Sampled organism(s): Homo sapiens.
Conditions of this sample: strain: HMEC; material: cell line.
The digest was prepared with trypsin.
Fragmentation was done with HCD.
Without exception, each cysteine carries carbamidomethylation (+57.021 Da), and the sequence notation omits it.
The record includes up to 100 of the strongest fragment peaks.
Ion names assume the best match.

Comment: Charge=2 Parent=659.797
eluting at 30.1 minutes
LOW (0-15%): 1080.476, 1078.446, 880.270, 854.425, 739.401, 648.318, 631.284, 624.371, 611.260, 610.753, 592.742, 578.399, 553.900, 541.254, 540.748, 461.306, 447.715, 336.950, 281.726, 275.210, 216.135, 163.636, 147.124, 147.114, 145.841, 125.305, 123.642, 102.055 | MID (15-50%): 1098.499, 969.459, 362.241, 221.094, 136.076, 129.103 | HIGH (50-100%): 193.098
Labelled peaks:
147.11 → y1
275.21 → y2
362.24 → y3
461.31 → y4
624.37 → y5
739.40 → y6
854.43 → y7
969.46 → y8
1098.50 → y9
631.28 → y10^2
221.09 → b2
129.10 → y1-H2O
1080.48 → y9-H2O
540.75 → y9-H2O^2
193.10 → a2
216.14 → int(SK)
102.06 → immonium E
136.08 → immonium Y
541.25 → y9-H2O^2+i
Peptide: GYEDDDYVSKK
Probability: 99%
Mods: none
Elemental formula: C57H83N13O23
Matched intensity: 88%
Bond coverage: 10 of 10
Organism: Homo sapiens
Precursor neutral mass: 1317.579 Da
Stretches of unproven order: none